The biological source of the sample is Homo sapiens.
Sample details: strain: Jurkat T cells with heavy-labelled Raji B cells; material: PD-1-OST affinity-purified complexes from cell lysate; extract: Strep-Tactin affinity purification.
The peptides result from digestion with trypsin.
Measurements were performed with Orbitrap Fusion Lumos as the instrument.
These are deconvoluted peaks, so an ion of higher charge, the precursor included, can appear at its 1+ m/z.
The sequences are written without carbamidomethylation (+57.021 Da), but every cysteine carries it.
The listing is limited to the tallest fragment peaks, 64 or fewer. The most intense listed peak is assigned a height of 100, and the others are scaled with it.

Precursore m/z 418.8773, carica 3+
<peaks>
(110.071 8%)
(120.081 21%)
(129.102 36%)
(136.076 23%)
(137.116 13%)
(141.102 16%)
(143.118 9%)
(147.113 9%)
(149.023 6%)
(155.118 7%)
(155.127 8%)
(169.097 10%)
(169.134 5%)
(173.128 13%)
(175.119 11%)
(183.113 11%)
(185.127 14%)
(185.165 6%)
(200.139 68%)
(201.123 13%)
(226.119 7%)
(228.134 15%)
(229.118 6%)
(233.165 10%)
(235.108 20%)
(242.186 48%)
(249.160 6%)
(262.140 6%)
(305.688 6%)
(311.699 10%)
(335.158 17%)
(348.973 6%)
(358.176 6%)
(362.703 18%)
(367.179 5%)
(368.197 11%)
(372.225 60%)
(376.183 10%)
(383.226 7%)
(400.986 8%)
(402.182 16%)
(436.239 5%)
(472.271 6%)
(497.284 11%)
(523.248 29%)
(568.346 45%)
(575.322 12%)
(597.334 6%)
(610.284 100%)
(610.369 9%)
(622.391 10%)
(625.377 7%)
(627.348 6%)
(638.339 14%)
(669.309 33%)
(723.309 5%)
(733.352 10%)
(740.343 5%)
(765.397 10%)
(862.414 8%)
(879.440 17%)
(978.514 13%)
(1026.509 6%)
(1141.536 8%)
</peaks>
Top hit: LDFNTDEEK[Label:13C(6)15N(2)]K[Label:13C(6)15N(2)] - 55%
Matched peaks: 155.13 is y1; 765.40 is y6; 879.44 is y7; 1026.51 is y8; 1141.54 is y9; 229.12 is b2; 376.18 is b3; 137.12 is y1-H2O; 862.41 is y7-NH3; 358.18 is b3-H2O; 201.12 is a2; 120.08 is Imm-F